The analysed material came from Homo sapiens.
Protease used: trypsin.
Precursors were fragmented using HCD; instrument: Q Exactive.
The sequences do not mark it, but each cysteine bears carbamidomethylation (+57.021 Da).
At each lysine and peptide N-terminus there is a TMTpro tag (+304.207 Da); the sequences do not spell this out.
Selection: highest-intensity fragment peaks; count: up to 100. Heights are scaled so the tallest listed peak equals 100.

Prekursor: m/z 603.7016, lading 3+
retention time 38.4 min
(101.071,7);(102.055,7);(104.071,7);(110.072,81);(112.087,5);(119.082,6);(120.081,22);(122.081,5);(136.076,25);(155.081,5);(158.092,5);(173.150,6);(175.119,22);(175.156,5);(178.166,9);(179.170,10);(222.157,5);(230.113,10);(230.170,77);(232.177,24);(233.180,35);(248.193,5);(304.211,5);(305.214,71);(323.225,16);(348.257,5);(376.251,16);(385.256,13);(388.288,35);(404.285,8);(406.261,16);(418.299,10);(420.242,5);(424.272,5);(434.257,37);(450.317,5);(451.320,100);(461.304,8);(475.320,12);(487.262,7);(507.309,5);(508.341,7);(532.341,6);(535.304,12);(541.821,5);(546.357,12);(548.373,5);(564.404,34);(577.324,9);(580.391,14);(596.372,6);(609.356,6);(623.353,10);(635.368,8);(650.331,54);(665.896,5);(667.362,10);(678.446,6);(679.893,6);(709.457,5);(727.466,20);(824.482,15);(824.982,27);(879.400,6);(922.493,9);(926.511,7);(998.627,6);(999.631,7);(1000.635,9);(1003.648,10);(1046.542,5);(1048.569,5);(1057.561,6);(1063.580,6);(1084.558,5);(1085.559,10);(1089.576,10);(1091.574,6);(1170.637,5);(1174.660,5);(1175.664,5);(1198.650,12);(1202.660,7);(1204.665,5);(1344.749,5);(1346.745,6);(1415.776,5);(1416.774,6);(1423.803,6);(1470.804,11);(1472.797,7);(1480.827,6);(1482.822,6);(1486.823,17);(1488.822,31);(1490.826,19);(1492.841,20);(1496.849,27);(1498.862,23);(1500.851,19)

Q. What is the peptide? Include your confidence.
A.
- ETDKYIK: 99%

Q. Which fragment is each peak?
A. y1 at 451.320 | tag ion at 305.214 | b3 at 650.331 | b1 at 434.257 | y2 at 564.404 | immonium Y at 136.076 | y3 at 727.466 | a1 at 406.261 | DKYI internal at 824.482 | y4^2+ at 580.391 | b2 at 535.304 | b5^2+ at 623.353 | immonium E at 102.055 | b6^2+ at 679.893 | b4^2+ at 541.821 | a2 at 507.309 | y3-H2O at 709.457

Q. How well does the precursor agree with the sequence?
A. Calculated m/z: 603.7028; error: -2.0 ppm.